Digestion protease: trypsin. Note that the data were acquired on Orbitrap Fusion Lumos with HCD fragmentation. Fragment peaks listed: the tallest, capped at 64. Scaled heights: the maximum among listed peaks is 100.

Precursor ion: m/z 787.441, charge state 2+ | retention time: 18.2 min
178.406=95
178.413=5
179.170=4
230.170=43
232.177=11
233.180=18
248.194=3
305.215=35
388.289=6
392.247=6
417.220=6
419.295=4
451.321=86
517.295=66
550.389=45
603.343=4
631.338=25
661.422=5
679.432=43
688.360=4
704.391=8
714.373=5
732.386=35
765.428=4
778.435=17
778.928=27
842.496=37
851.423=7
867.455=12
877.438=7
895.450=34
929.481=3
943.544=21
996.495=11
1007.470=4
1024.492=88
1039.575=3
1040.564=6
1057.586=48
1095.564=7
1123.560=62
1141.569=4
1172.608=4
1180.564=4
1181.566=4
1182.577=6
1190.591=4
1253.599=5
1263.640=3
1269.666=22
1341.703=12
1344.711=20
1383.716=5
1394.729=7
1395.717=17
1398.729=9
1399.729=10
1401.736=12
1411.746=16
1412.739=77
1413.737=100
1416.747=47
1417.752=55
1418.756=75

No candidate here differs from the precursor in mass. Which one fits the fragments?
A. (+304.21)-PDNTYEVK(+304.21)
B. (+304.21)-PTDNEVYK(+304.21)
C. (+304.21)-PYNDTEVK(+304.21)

A
In terms of matched b and y ions, the counts are 13 for A, 5 for B and 7 for C.

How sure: 99%
Fragment ions:
305.22,tag ion
451.32,y1
517.30,b2
550.39,y2
603.34,a3
631.34,b3
661.42,y3-H2O
679.43,y3
704.39,a4
714.37,b4-H2O
732.39,b4
778.44,p-H2O 2+
778.93,p-NH3 2+
842.50,y4
867.46,a5
877.44,b5-H2O
895.45,b5
943.54,y5
996.50,a6
1007.47,b6-NH3
1024.49,b6
1039.58,y6-H2O
1040.56,y6-NH3
1057.59,y6
1095.56,a7
1123.56,b7
1172.61,y7